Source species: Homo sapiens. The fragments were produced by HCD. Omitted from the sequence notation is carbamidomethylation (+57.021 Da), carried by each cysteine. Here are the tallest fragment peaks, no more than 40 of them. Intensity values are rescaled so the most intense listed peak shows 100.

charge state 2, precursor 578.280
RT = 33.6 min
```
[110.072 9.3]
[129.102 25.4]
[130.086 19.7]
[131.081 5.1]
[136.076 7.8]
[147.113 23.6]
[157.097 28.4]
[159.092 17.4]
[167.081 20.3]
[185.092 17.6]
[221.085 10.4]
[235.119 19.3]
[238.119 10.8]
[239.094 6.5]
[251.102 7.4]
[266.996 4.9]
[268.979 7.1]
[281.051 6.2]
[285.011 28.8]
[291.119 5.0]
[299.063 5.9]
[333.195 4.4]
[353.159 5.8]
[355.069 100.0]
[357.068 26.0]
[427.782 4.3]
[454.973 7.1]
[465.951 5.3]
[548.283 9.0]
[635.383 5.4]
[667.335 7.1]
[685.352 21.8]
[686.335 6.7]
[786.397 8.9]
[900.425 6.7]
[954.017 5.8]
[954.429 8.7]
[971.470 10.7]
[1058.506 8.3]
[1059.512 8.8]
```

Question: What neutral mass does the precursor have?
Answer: 1154.545 Da, found by subtracting 1.00728 from the m/z and multiplying the difference by 2.

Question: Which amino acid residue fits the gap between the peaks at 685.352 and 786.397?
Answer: With a residue mass of 101.048, threonine (T) matches the gap of 101.045.

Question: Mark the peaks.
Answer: y1 at 147.113; y2 at 333.195; y4 at 548.283; y5 at 685.352; y6 at 786.397; y7 at 900.425; y8 at 971.470; y9 at 1058.506; b2 at 185.092; y1-18 at 129.102; y1-17 at 130.086; y5-18 at 667.335; y8-17 at 954.429; b2-18 at 167.081; b3-18 at 238.119; a2 at 157.097; internal NTH at 353.159; immonium H at 110.072; immonium W at 159.092; y9+i at 1059.512

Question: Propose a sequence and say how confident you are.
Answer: PSANTHNTWK - 0.99